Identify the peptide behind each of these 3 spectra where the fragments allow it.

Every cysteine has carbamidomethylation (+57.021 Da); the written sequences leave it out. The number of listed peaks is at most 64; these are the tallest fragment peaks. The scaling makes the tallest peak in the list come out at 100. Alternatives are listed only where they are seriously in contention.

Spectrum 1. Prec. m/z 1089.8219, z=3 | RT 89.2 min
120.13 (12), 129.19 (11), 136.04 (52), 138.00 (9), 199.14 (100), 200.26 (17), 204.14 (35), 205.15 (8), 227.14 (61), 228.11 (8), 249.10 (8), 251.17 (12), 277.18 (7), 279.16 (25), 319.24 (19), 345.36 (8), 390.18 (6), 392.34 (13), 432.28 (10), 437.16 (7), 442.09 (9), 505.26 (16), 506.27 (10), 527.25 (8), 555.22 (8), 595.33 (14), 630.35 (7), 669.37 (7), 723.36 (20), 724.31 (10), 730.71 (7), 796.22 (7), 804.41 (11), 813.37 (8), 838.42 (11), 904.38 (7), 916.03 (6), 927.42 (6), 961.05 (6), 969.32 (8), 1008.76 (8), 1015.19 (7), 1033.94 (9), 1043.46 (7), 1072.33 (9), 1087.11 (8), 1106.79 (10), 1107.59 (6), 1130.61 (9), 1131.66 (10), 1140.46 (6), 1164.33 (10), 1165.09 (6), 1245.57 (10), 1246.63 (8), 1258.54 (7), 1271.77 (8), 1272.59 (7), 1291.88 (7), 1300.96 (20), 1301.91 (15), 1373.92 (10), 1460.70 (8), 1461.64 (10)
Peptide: IIYDYGTDNFEESIFSQDYEDKYLDGK 99%
Fragment annotation: imm(F) at 120.13; y(1)-H2O at 129.19; imm(Y) at 136.04; a(2) at 199.14; y(2) at 204.14; b(2) at 227.14; y(3) at 319.24; b(3) at 390.18; y(4) at 432.28; b(4) at 505.26; y(5) at 595.33; y(6) at 723.36; y(6) M+1 at 724.31; y(13) 2+ at 804.41; y(7) at 838.42; y(17) 2+ at 1033.94; y(9) at 1130.61; y(19) 2+ at 1164.33; y(10) at 1245.57; y(10) M+1 at 1246.63; y(22) 2+ at 1300.96

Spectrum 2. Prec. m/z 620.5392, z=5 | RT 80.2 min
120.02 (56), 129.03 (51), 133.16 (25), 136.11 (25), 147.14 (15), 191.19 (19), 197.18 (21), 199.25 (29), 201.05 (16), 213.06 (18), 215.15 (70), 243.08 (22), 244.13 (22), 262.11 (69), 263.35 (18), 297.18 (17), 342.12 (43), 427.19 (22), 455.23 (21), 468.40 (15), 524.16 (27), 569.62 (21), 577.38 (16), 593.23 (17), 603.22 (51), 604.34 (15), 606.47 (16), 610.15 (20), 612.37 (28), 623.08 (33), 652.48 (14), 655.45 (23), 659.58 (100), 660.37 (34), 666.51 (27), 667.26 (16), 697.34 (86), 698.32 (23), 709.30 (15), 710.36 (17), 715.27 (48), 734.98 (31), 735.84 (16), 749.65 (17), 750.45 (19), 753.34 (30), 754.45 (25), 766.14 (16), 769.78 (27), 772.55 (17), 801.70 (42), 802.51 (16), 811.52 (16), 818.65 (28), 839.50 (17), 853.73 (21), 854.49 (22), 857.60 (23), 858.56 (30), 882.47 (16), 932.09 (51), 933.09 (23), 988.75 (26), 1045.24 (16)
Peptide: EIPDEISILLLGVAHFKGQWVTKFDSR 99%
Fragment annotation: imm(F) at 120.02; a(2) at 215.15; b(2) at 243.08; y(2)-H2O at 244.13; y(2) at 262.11; a(4) or y(7) 2+ at 427.19; b(4) at 455.23; y(4) at 524.16; y(10) 2+ at 612.37; y(5) at 652.48; y(17) 3+ at 659.58; y(19) 3+ at 734.98; y(6) at 753.34; y(20) 3+ at 772.55; y(13) 2+ at 818.65; y(16) 2+ at 932.09; y(17) 2+ at 988.75; y(18) 2+ at 1045.24

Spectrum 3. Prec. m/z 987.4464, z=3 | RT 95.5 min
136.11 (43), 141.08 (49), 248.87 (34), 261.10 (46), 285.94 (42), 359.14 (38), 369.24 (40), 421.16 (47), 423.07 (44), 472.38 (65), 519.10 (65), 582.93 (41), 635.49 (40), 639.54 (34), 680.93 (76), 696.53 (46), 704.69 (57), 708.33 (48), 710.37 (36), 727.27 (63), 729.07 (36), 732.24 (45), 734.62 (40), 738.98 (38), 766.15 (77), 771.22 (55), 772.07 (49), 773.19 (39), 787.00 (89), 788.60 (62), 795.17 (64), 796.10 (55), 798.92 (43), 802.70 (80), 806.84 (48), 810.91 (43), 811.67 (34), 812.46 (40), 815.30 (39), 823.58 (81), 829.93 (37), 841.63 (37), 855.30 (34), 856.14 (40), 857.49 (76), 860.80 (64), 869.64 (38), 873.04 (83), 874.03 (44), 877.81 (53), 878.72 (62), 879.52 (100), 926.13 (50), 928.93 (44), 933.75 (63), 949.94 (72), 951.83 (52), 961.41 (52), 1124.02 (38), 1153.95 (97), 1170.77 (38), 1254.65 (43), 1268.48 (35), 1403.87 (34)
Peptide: not identified

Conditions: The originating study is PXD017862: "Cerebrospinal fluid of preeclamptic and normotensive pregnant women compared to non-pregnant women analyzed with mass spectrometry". The sample was obtained from Homo sapiens. The proteins had been digested by trypsin. Data were collected with HCD fragmentation on Orbitrap Fusion Lumos. Fragment m/z values are accurate only to about 0.5.